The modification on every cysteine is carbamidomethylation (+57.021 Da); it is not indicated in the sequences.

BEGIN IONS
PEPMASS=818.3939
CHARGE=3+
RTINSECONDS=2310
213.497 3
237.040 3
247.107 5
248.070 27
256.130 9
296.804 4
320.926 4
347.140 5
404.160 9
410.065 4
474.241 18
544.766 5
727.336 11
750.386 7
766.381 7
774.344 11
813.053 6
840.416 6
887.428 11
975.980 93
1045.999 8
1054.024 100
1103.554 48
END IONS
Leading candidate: SCVGVWQHDRVEIIANDQGNR
Probability: 0.90
PTMs: only the fixed ones
Chemical formula: C102H161N35O34S
Precursor error: -2.7 ppm
Bonds covered: 9 of 20
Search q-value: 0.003
Matched peaks: 248.070 b_2, 347.140 b_3, 404.160 b_4, 474.241 y_4, 727.336 b_12^2, 750.386 y_13^2, 774.344 y_7, 840.416 b_14^2, 887.428 y_8, 975.980 y_16^2, 1045.999 b_18-NH3^2, 1054.024 y_18^2, 1103.554 y_19^2

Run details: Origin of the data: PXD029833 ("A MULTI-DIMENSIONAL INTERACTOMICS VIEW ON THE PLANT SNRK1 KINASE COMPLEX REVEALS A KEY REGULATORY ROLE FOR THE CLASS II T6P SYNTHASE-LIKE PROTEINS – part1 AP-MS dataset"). This one is from Arabidopsis thaliana. Protease used: trypsin.